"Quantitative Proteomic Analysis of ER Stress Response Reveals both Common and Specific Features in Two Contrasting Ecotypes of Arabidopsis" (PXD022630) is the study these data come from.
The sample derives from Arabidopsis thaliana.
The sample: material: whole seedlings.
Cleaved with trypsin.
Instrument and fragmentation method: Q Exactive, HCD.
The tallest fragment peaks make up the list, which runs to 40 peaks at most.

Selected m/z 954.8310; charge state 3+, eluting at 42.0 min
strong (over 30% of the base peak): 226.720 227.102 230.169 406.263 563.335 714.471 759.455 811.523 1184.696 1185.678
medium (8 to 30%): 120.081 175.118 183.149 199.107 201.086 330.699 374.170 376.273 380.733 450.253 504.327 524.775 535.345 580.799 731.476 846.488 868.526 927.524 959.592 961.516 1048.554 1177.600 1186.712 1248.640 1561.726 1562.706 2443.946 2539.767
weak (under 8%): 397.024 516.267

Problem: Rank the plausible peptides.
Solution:
- (tmt)-GYLPVSDSEAEDSVPEFPPLQK(tmt)	confident

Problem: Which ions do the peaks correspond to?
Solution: 376.27 y(1), 504.33 y(2), 714.47 y(4), 811.52 y(5), 406.26 y(5) 2+, 1184.70 y(8), 450.25 b(2), 563.34 b(3), 759.46 b(5), 846.49 b(6), 961.52 b(7), 1048.55 b(8), 1177.60 b(9), 1248.64 b(10), 1561.73 b(13)-H2O, 535.35 a(3), 199.11 internal PE-CO, 201.09 internal EA, 227.10 internal PE, 374.17 internal PEF, 120.08 immonium F, 230.17 tag ion, 1562.71 b(13)-H2O 13C

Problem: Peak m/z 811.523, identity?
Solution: m/z 811.523 is labelled y(5), which refers to the last 5 residues (PPLQK), charge 1+.

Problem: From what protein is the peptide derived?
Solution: Uncharacterized protein (AN1_LOCUS21399, A0A654FYQ9), residues 153 to 174 (shared; other genes: 2).